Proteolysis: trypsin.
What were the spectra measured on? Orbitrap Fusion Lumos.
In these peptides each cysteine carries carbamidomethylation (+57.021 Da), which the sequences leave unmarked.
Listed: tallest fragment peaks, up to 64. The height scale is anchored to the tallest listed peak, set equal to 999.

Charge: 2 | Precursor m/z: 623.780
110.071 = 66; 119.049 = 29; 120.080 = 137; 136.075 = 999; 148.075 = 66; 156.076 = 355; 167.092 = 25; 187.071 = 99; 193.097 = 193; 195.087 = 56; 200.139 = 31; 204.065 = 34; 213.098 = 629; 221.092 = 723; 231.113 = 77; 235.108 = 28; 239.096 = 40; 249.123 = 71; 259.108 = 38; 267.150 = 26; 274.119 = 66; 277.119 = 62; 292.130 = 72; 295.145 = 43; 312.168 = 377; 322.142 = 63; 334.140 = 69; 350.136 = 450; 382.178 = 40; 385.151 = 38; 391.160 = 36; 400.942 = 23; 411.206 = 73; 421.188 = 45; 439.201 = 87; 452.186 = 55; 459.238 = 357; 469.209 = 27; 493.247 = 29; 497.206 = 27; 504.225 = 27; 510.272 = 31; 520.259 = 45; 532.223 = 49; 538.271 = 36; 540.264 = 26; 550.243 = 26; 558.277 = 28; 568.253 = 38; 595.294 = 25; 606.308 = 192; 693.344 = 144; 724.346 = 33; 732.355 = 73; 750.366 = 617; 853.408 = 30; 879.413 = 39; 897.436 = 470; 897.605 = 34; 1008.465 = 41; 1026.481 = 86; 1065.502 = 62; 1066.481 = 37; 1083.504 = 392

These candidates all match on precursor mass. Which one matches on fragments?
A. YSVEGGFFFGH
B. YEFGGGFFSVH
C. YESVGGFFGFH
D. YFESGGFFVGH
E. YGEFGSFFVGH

Final answer: E, YGEFGSFFVGH. b and y ions matched in the spectrum: 3 for A, 5 for B, 2 for C, 6 for D and 13 for E.

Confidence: firm
Explained peaks: 156.076 -> y1 | 213.098 -> y2 | 312.168 -> y3 | 459.238 -> y4 | 606.308 -> y5 | 693.344 -> y6 | 750.366 -> y7 | 897.436 -> y8 | 1026.481 -> y9 | 1083.504 -> y10 | 221.092 -> b2 | 350.136 -> b3 | 497.206 -> b4 | 195.087 -> y2-H2O | 732.355 -> y7-H2O | 879.413 -> y8-H2O | 1008.465 -> y9-H2O | 1065.502 -> y10-H2O | 193.097 -> a2 | 322.142 -> a3 | 469.209 -> a4 | 187.071 -> internal-GE | 235.108 -> internal-SF | 249.123 -> internal-EF-CO | 259.108 -> internal-EF-H2O | 267.150 -> internal-FF-CO | 274.119 -> internal-FGS-H2O | 277.119 -> internal-EF | 292.130 -> internal-FGS | 295.145 -> internal-FF | 334.140 -> internal-GEF | 382.178 -> internal-SFF | 439.201 -> internal-FGSF | 110.071 -> imm. H | 120.080 -> imm. F | 136.075 -> imm. Y